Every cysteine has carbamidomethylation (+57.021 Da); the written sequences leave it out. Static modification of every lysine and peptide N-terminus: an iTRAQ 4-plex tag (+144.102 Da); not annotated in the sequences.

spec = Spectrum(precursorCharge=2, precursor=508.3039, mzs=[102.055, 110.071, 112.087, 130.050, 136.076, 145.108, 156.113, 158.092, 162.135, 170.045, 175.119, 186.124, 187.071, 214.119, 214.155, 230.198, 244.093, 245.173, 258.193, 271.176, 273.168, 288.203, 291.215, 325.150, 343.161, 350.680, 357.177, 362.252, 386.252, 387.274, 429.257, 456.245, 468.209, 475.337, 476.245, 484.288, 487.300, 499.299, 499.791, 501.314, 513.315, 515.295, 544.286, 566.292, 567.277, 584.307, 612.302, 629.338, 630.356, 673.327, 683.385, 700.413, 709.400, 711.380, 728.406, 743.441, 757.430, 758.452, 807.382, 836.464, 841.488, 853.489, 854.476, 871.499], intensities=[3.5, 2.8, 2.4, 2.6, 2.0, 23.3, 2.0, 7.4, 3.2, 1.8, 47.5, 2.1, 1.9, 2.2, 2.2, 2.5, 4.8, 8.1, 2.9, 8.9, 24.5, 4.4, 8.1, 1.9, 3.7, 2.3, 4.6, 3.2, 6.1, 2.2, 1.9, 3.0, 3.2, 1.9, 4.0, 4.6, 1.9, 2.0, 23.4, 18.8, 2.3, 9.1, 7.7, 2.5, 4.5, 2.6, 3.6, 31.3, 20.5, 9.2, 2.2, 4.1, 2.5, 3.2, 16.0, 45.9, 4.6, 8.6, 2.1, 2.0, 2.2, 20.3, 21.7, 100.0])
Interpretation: QIENVLR [confident, 99%]
Mods: only the fixed ones
Calculated monoisotopic mass: 1014.5944 Da
Precursor mass error: -1.1 ppm
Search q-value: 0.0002
Protein: Eukaryotic translation initiation factor 2 subunit 2 (Eif2s2, Q99L45)
Organism: Mus musculus
Fragment annotation: imm E = 102.055, imm R-17 = 112.087, tag ion = 145.108, y1-17 = 158.092, y1 = 175.119, internal-NV-28 = 186.124, internal-NV = 214.119, internal-EN = 244.093, a1 = 245.173, y2-17 = 271.176, b1 = 273.168, y2 = 288.203, internal-ENV-18 = 325.150, internal-ENV = 343.161, internal-IEN = 357.177, b2 = 386.252, y3 = 387.274, internal-IENV = 456.245, y4-17 = 484.288, a3 = 487.300, precursor-18^2 = 499.299, precursor-17^2 = 499.791, y4 = 501.314, b3 = 515.295, b4 = 629.338, y5 = 630.356, a5 = 700.413, b5-17 = 711.380, b5 = 728.406, y6 = 743.441, b6 = 841.488

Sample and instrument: The biological material was derived from Mus musculus. Sample details: material: sperm; itraq mix: Cmtm4 knockout and wild type. The peptides result from digestion with trypsin. Analysis was carried out on Q Exactive.